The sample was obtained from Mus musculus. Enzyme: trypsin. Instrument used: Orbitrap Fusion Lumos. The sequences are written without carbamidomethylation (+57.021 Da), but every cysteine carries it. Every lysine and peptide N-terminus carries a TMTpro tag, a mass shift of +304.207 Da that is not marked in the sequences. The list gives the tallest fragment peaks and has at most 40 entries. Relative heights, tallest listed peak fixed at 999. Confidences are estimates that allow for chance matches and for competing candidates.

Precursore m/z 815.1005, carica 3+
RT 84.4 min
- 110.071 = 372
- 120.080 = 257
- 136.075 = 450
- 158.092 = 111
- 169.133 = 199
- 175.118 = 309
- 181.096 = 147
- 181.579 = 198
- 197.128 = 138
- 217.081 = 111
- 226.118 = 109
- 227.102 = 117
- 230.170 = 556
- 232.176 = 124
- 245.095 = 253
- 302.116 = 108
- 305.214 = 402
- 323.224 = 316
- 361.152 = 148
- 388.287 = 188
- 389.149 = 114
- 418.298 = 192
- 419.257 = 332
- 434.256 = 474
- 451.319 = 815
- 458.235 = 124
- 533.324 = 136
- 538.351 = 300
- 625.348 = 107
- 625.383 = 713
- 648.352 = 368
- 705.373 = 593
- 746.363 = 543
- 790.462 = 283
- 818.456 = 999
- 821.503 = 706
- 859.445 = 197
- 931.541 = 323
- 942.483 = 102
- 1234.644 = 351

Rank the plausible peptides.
{"EVDGLLTSDPM(ox)GSPVSSK": "99%"}

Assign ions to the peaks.
- y1, 451.32
- y2, 538.35
- y3, 625.38
- y5, 821.50
- b1, 434.26
- b2, 533.32
- b3, 648.35
- b4, 705.37
- b5, 818.46
- b6, 931.54
- b9, 1234.64
- a5, 790.46
- int PV-CO, 169.13
- int PV, 197.13
- int PM(ox), 245.10
- int PM(ox)G, 302.12
- int PM(ox)GS, 389.15
- tag ion, 305.21

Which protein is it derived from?
Ataxin-2-like protein (Atxn2l, Q7TQH0), residues 585 to 602.

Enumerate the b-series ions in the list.
b1, b2, b3, b4, b5, b6 and b9.

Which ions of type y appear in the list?
y1, y2, y3 and y5.